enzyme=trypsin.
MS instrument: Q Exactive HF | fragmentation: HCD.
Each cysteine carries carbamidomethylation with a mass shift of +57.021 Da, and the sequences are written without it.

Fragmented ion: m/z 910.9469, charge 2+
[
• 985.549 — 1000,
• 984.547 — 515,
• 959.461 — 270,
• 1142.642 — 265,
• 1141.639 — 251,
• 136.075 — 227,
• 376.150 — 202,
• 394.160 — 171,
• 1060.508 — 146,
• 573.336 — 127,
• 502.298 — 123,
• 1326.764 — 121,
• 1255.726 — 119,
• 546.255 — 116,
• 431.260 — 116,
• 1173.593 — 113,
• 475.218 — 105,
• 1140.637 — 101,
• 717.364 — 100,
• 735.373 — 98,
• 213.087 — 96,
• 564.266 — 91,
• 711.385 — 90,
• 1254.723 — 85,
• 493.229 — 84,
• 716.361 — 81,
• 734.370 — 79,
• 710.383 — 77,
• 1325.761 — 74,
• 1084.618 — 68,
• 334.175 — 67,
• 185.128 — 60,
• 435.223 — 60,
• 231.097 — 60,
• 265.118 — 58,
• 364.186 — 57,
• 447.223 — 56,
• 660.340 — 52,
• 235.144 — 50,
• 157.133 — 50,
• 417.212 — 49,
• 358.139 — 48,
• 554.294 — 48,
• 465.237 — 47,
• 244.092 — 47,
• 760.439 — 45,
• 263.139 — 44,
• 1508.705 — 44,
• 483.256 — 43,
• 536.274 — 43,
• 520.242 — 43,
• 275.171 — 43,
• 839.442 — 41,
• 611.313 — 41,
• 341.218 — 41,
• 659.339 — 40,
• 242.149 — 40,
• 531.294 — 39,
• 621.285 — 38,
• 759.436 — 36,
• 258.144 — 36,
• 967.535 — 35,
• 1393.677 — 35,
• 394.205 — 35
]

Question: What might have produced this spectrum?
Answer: ALQDGYLTPAMEAEVGR (prob. 0.99)

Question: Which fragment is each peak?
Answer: 136.08 is imm. Y, 157.13 is a2, 185.13 is b2, 959.46 is y9, 1060.51 is y10, 1173.59 is y11, 1393.68 is y13, 1508.71 is y14

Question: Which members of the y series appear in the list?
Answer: y9, y10, y11, y13 and y14.